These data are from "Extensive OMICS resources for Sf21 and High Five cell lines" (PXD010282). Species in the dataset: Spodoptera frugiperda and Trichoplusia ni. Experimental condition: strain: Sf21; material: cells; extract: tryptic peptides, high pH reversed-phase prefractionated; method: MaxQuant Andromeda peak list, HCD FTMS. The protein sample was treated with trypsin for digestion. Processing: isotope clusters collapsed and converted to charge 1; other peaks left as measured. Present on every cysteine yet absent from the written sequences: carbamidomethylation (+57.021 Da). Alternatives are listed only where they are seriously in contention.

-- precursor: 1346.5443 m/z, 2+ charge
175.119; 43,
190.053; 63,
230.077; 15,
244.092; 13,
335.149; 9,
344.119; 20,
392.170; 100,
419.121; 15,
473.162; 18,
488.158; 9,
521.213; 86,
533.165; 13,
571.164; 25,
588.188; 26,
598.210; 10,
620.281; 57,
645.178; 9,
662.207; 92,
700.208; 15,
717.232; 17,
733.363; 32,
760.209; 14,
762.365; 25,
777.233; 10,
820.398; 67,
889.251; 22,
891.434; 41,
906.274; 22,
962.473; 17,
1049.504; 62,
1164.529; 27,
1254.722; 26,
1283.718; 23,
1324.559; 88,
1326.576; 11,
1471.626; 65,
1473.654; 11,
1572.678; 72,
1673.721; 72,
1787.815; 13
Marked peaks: 175.12 (y1); 190.05 (b1); 230.08 (int ND); 244.09 (int NE); 335.15 (y2); 344.12 (int NDN); 392.17 (y3); 419.12 (b3); 473.16 (int NDNE); 488.16 (int NEDE); 521.21 (y4); 533.17 (b4); 598.21 (b5-CH4SO); 620.28 (y5); 645.18 (b5-NH3); 662.21 (b5); 733.36 (y6); 760.21 (b6-NH3); 777.23 (b6); 820.40 (y7); 889.25 (b7-NH3); 891.43 (y8); 906.27 (b7); 962.47 (y9); 1049.50 (y10); 1164.53 (y11); 1324.56 (y12); 1471.63 (y13); 1572.68 (y14); 1673.72 (y15)
Proposed peptide: [+42.0106]-M[+15.9949]NDNEDELTTFCDSAASLVEGCR (0.99)
Formula: C106H166N30O46S3; Calculated monoisotopic mass: 2691.0735 Da; Bond coverage: 21 of 22; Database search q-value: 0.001; Organism: Spodoptera frugiperda; Measured neutral mass: 2691.074 Da; Order taken from the database: N2-D3